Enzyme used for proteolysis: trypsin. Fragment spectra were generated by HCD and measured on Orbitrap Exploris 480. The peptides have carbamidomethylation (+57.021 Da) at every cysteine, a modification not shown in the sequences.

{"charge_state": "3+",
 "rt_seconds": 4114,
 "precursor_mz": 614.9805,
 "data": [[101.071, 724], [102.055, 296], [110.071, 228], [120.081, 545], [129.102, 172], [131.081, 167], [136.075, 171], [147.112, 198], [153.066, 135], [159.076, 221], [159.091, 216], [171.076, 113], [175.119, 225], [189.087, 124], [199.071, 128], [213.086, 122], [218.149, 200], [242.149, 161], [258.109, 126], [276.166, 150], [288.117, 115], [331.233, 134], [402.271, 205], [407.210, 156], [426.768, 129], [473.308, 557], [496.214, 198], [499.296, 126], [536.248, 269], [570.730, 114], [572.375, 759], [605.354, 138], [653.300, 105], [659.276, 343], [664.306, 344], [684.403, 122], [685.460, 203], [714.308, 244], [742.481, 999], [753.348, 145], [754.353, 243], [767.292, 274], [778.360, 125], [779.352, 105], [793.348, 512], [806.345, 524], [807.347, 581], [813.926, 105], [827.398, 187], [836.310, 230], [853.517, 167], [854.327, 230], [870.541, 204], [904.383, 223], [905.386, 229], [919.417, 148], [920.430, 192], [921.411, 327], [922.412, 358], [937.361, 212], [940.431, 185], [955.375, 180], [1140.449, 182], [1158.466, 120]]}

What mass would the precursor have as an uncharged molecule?
From (m/z − 1.00728) × 3 we get 1841.920 Da.

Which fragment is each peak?
147.112,y1 +K
218.149,y2 +A
331.233,y3 +L
402.271,y4 +A
473.308,y5 +A
572.375,y6 +V
685.460,y7 +L
742.481,y8 +G
870.541,y9 +Q
813.926,y17++
288.117,b3 +ESA
1158.466,b12
129.102,y1-H2O
853.517,y9-NH3
199.071,b2-H2O
767.292,b8-H2O
854.327,b9-H2O
955.375,b10-H2O
1140.449,b12-H2O
570.730,b12-H2O++
102.055,a1
189.087,a2
242.149,internal VAA
101.071,Imm-Q
110.071,Imm-H

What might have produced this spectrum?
{"ESAASHDSSTQGLVAALAK": "very strong, 99%"}
Likely interfering peptide: ESHAAYFLQEQEMTR (3+, m/z 613.95): y1 175.119, y2 276.166, b5 496.214, y4 536.248, b6 659.276, y5 664.306, y6 793.348, b7 806.345, y7 921.411